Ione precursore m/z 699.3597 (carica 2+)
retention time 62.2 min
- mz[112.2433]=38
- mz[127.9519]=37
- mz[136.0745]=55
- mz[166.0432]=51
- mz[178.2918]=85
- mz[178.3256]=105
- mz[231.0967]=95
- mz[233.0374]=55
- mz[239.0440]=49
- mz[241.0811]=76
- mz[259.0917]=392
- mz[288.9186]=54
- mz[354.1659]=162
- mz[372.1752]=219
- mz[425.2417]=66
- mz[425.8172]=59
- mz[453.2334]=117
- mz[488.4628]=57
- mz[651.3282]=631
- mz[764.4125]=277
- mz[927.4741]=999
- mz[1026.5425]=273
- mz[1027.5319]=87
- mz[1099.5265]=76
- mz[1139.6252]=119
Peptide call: EEIVYLPCIYR
Estimated probability: 99%
Competing matches: none
Mods: none
Elemental formula: C65H100N14O18S
Monoisotopic mass: 1396.7061 Da
Precursor mass error: -0.9 ppm
Matched intensity: 81%
Backbone bonds with an ion: 5 of 10
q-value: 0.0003
Source protein: Methanethiol oxidase (SELENBP1, Q13228)
Residues: 24-34
Residues whose order the peaks leave open: P7-R11
Assignments:
mz,ion
136.0745,Imm-Y
231.0967,a2
241.0811,b2-H2O
259.0917,b2
354.1659,b3-H2O
372.1752,b3
453.2334,b4-H2O
651.3282,y5
764.4125,y6
927.4741,y7
1026.5425,y8
1139.6252,y9

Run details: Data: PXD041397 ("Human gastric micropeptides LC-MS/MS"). Derived from Homo sapiens. Protease for the digest: trypsin. Instrument: Orbitrap Fusion Lumos.